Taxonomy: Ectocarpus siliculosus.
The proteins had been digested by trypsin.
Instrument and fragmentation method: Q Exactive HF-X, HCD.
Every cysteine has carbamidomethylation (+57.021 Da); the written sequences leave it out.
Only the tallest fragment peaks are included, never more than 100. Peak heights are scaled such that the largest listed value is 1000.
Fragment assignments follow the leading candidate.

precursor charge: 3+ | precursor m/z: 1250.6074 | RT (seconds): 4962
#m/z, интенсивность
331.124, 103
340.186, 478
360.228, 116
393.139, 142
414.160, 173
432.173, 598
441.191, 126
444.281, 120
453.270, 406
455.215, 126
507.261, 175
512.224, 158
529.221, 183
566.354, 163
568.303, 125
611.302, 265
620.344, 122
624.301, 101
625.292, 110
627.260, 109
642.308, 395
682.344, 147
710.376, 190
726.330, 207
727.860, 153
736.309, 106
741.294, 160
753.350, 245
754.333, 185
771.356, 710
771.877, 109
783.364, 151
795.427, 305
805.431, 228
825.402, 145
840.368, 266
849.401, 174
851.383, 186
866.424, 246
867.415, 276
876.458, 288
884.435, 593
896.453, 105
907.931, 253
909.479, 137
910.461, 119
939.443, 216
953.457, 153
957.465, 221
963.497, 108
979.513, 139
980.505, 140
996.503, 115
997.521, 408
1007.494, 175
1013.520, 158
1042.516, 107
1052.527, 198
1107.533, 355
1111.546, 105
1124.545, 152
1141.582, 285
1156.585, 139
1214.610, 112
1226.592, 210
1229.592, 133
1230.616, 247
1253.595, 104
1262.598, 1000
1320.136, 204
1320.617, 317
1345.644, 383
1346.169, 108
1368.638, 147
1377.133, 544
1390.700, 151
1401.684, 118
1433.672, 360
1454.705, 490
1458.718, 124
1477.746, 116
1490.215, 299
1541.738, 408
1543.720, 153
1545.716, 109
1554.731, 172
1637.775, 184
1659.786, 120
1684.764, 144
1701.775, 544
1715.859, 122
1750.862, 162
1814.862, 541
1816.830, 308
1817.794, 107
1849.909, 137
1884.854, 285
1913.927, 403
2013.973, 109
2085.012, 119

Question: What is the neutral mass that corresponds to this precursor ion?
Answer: By the relation M = (m/z − 1.00728) × 3, M is 3748.800 Da.

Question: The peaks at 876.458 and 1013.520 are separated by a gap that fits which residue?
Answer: They sit 137.062 apart, and that matches histidine (H) (residue mass 137.059).

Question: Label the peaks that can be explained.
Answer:
mz,ion
360.228,y4+
507.261,y5+ +M[Oxidation]
620.344,y6+ +I
805.431,y8+ +GQ
876.458,y9+ +A
1013.520,y10+ +H
1141.582,y11+ +Q
1454.705,y14+ +PTD
727.860,y14++
1541.738,y15+ +S
1701.775,y16+ +C
851.383,y16++
1814.862,y17+ +I
907.931,y17++
1913.927,y18+ +V
957.465,y18++
1042.516,y20++ +AV
1156.585,y22++ +VE
1262.598,y24++ +PD
1320.136,y25++ +D
1377.133,y26++ +N
1433.672,y27++ +I
1490.215,y28++ +L
1554.731,y29++ +E
432.173,b4+
529.221,b5+ +P
642.308,b6+ +I
771.356,b7+ +E
884.435,b8+ +L
997.521,b9+ +I
1111.546,b10+ +N
1226.592,b11+ +D
996.503,y10-NH3+
1124.545,y11-NH3+
1390.700,y14-CH4SO+
1477.746,y15-CH4SO+
1637.775,y16-CH4SO+
1684.764,y16-NH3+
1750.862,y17-CH4SO+
1230.616,y24-CH4SO++
1253.595,y24-H2O++
1368.638,y26-NH3++
1401.684,y27-CH4SO++
414.160,b4-H2O+
624.301,b6-H2O+
625.292,b6-NH3+
753.350,b7-H2O+
754.333,b7-NH3+
866.424,b8-H2O+
867.415,b8-NH3+
979.513,b9-H2O+
980.505,b9-NH3+
331.124,internal-TND
340.186,internal-PIE
453.270,internal-PIEL
455.215,internal-DPIE
566.354,internal-PIELI
611.302,internal-PDVEAV

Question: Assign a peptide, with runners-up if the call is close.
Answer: {"TTNDPIELINDPDVEAVVICSPTDQHAGQIM[Oxidation]AAAK": 0.99}

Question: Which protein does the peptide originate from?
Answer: Inositol 2-dehydrogenase (Esi_0022_0162, D8LIK6), residues 54 to 88.